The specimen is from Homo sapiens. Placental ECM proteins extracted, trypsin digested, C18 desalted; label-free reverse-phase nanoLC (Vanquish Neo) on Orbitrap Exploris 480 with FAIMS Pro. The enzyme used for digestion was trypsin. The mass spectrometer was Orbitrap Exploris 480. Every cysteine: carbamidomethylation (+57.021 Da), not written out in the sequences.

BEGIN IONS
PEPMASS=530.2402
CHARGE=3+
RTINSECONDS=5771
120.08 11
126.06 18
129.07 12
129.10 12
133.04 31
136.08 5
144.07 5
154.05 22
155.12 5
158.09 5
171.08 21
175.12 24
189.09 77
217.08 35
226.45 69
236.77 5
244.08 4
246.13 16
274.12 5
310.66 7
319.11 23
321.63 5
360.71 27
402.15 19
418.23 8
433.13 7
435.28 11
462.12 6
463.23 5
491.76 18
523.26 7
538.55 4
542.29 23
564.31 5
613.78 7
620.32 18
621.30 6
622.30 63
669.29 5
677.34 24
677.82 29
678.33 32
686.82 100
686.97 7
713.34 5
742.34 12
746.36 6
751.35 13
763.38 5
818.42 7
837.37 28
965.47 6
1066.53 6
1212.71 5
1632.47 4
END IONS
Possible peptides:
* SEECTFDRELFR - 0.99
Chemical formula: C67H101N19O24S; Precursor mass error: +0.0 ppm; Share of listed intensity explained: 55%; Taxon: Homo sapiens; Precursor neutral mass: 1587.699 Da; Residues whose order the peaks leave open: L10-F11
Ions assigned:
  120.08 imm(F)
  133.04 imm(C(cam))
  158.09 y1-NH3
  175.12 y1
  189.09 a2
  217.08 b2
  360.71 y5^2
  418.23 y6^2
  435.28 y3
  491.76 y7^2
  542.29 y8^2
  564.31 y4
  613.78 y9-NH3^2
  622.30 y9^2
  677.82 y10-H2O^2
  686.82 y10^2
  742.34 y11-H2O^2
  751.35 y11^2
  818.42 y6-NH3
  965.47 y7-NH3
  1066.53 y8-NH3